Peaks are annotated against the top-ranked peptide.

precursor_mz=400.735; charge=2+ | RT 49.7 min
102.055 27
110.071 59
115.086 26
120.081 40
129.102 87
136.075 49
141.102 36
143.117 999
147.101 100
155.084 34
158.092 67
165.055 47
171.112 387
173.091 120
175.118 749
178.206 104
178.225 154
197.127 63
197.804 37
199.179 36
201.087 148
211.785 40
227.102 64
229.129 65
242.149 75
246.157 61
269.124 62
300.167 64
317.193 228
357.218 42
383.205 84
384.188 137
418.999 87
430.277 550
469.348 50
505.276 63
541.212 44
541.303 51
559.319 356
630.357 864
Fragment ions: y1 (175.118), y2 (246.157), y3 (317.193), y4 (430.277), y5 (559.319), y6 (630.357), b2 (171.112), b3 (242.149), y1-NH3 (158.092), y2-NH3 (229.129), y3-NH3 (300.167), a2 (143.117), int AE-CO (173.091), int AE (201.087), imm(E) (102.055)
Ranked matches: {"GLAELAAR": "high"}
Formula: C34H61N11O11
Theoretical neutral mass: 799.4552 Da
Backbone bonds with an ion: 6 of 7
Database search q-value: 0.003
Termini: one end was not made by the enzyme
Order not shown by the fragments: G1-L2

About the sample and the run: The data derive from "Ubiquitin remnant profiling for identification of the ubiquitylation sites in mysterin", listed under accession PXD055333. The sample originates from Homo sapiens. Conditions of this sample: strain: HEK293T; material: cells; genotype: mysterin ATPase mutant (K2426A/K2775A) overexpression; extract: K-ε-GG ubiquitin remnant peptide enrichment. The protease here was trypsin. How were the spectra acquired? On Orbitrap Fusion Lumos, using HCD.